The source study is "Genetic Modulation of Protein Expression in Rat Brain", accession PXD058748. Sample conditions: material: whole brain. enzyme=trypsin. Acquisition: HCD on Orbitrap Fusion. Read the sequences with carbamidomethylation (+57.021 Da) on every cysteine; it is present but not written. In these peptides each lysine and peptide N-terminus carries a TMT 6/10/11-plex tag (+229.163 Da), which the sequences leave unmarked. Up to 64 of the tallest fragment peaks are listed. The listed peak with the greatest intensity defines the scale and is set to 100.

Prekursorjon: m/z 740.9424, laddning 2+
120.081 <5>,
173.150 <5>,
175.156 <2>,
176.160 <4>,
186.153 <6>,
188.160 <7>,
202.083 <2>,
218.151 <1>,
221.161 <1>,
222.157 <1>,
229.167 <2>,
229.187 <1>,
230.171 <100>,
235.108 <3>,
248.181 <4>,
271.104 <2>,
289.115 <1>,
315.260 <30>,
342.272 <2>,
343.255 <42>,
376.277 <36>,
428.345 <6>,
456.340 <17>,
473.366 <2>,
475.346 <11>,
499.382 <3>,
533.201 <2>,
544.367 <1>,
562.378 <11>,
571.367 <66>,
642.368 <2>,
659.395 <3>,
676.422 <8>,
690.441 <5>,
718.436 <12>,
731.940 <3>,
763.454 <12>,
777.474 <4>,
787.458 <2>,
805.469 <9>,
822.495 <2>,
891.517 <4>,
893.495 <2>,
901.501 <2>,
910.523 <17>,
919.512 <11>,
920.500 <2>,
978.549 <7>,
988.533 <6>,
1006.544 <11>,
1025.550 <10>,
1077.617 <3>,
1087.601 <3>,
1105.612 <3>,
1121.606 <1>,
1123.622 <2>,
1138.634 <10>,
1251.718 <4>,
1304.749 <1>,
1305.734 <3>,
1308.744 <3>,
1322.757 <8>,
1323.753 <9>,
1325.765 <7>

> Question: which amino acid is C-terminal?
Lysine (K).

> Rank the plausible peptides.
LLDFSNSVK [secure]

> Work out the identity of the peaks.
immonium F = 120.081; int. SN = 202.083; intact tag = 230.171; int. FS = 235.108; int. SNS-H2O = 271.104; int. SNS = 289.115; a1 = 315.260; b1 = 343.255; y1 = 376.277; a2 = 428.345; b2 = 456.340; y2 = 475.346; y3-H2O = 544.367; y3 = 562.378; b3 = 571.367; y4-NH3 = 659.395; y4 = 676.422; a4 = 690.441; b4 = 718.436; prec-H2O^2 = 731.940; y5 = 763.454; a5 = 777.474; b5-H2O = 787.458; b5 = 805.469; a6 = 891.517; y6-NH3 = 893.495; b6-H2O = 901.501; y6 = 910.523; b6 = 919.512; a7 = 978.549; b7-H2O = 988.533; b7 = 1006.544; y7 = 1025.550; a8 = 1077.617; b8-H2O = 1087.601; b8 = 1105.612; y8-NH3 = 1121.606; y8 = 1138.634